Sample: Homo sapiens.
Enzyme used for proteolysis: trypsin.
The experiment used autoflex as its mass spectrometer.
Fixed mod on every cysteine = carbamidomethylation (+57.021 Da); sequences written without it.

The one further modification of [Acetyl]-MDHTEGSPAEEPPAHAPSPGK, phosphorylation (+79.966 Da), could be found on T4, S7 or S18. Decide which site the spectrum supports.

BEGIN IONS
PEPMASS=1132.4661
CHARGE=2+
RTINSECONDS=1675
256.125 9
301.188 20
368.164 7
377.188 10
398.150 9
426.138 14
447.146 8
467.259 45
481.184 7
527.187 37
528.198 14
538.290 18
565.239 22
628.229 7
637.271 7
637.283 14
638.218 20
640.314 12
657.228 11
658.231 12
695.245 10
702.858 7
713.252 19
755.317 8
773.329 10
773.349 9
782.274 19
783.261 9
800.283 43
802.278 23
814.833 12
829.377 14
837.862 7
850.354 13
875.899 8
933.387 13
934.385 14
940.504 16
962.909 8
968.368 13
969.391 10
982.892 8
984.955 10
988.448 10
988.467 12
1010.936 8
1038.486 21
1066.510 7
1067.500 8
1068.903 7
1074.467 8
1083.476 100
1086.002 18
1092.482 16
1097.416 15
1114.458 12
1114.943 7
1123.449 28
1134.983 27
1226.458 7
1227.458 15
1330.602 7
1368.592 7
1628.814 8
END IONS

The ions y5 at 565.239, b7 at 800.283 and y10 at 1038.486 fit S18 and not S7. S18 fits b4 at 527.187, y5 at 565.239 and b7 at 800.283; the alternative, T4, fails to. [Acetyl]-MDHTEGSPAEEPPAHAPS[Phospho]PGK, modified at S18.

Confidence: firm
Marked peaks:
| m/z | ion |
|---|---|
| 1083.476 | precursor-98(2+) |
| 467.259 | y5-98 |
| 800.283 | b7 |
| 527.187 | b4 |
| 1123.449 | precursor-18(2+) |
| 565.239 | y5 |
| 1038.486 | y10 |
| 638.218 | b5-18 |
| 301.188 | y3 |
| 782.274 | b7-18 |
| 713.252 | b6 |
| 538.290 | y6-98 |
| 940.504 | y10-98 |
| 1097.416 | b10 |
| 426.138 | b3 |
| 850.354 | b16(2+) |
| 968.368 | b9 |
| 933.387 | b18-98(2+) |
| 814.833 | b15(2+) |
| 773.329 | y7 |
| 988.448 | y19(2+) |
| 695.245 | b6-18 |
| 398.150 | a3 |
| 755.317 | y7-18 |
| 1226.458 | b11 |